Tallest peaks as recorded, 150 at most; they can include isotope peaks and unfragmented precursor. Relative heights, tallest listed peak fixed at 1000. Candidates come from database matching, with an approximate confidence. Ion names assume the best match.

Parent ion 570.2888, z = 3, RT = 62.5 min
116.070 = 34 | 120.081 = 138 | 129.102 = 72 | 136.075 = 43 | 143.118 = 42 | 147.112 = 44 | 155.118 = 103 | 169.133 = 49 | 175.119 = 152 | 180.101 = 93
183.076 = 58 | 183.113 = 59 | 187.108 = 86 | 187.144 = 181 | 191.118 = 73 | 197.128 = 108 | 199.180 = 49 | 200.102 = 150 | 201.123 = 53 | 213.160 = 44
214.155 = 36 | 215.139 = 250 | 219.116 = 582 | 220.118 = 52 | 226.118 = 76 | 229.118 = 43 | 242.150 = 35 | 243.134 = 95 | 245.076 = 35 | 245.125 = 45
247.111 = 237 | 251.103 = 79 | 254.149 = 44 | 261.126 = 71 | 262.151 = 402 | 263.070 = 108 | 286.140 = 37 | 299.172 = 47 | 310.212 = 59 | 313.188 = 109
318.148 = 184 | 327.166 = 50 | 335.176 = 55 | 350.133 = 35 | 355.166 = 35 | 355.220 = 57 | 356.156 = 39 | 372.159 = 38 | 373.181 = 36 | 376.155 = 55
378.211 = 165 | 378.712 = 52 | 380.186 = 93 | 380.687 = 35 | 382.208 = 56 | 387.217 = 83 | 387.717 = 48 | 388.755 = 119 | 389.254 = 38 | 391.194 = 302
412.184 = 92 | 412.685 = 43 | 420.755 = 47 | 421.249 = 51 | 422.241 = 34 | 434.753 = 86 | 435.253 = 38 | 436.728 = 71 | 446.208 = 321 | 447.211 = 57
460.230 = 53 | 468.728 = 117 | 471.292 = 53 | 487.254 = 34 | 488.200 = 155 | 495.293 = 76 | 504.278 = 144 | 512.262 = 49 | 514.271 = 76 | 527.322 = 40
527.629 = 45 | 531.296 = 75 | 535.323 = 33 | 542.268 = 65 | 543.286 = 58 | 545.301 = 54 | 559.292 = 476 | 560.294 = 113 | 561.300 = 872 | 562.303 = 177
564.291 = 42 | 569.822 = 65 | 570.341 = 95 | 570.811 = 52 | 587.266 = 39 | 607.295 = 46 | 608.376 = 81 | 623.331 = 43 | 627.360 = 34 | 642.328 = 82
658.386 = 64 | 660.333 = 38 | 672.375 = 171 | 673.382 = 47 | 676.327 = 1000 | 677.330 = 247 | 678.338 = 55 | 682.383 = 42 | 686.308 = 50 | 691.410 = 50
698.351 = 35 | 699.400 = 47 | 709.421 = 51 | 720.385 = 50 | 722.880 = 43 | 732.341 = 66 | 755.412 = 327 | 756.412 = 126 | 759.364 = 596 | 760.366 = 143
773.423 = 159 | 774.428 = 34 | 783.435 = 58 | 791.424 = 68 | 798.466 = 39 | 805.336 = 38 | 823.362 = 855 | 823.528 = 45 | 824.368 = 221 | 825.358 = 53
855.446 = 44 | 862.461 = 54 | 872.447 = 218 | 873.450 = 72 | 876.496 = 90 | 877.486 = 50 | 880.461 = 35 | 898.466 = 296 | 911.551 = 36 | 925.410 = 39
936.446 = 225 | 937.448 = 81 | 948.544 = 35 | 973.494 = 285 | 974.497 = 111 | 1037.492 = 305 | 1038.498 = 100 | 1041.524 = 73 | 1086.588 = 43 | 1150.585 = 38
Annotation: 175.12: y1; 262.15: y2; 391.19: y3; 504.28: y4; 561.30: y5; 676.33: y6; 823.36: y7; 412.18: y7++; 936.45: y8; 468.73: y8++; 1037.49: y9; 1150.59: y10; 247.11: b2; 318.15: b3; 446.21: b4; 559.29: b5; 672.38: b6; 773.42: b7; 245.13: y2-NH3; 373.18: y3-H2O; 487.25: y4-NH3; 543.29: y5-H2O; 759.36: y7-CH4SO; 380.19: y7-CH4SO++; 872.45: y8-CH4SO; 436.73: y8-CH4SO++; 973.49: y9-CH4SO; 623.33: y11-H2O++; 722.88: y13-H2O++; 183.11: b2-CH4SO; 254.15: b3-CH4SO; 382.21: b4-CH4SO; 495.29: b5-CH4SO; 542.27: b5-NH3; 608.38: b6-CH4SO; 709.42: b7-CH4SO; 755.41: b7-H2O; 219.12: a2; 531.30: a5; 564.29: p-H2O+++; 187.14: int(LT-CO); 197.13: int(LT-H2O); 200.10: int(AQ); 214.16: int(QL-CO); 215.14: int(LT); 242.15: int(QL); 243.13: int(LE); 261.13: int(LM[+15.9949]); 263.07: int(M[+15.9949]D); 286.14: int(DGL); 299.17: int(VAQ); 313.19: int(AQL); 376.16: int(LM[+15.9949]D); 220.12: a2 isotope; 380.69: y7-CH4SO++ isotope; 412.69: y7++ isotope; 447.21: b4 isotope; 560.29: b5 isotope; 562.30: y5 isotope; 673.38: b6 isotope; 677.33: y6 isotope; 678.34: y6 2nd isotope; 756.41: b7-H2O isotope; 760.37: y7-CH4SO isotope; 774.43: b7 isotope; 824.37: y7 isotope; 873.45: y8-CH4SO isotope; 937.45: y8 isotope; 974.50: y9-CH4SO isotope; 1038.50: y9 isotope
Top hit: M[+15.9949]VAQLLTLM[+15.9949]DGLESR
ID confidence: 99%
Modifications: oxidation on M1 and oxidation on M9 | Chemical formula: C71H125N19O25S2 | Calculated mass: 1707.8535 Da | Backbone bonds with an ion: 13 of 14 | Neutral mass: 1707.845 Da

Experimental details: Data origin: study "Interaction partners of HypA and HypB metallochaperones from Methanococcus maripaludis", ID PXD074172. Sample origin: Methanococcus maripaludis. Sample details: material: Strep-Tactin affinity-purified protein complexes. The protease used was trypsin. The measurements were made on Orbitrap Fusion Lumos.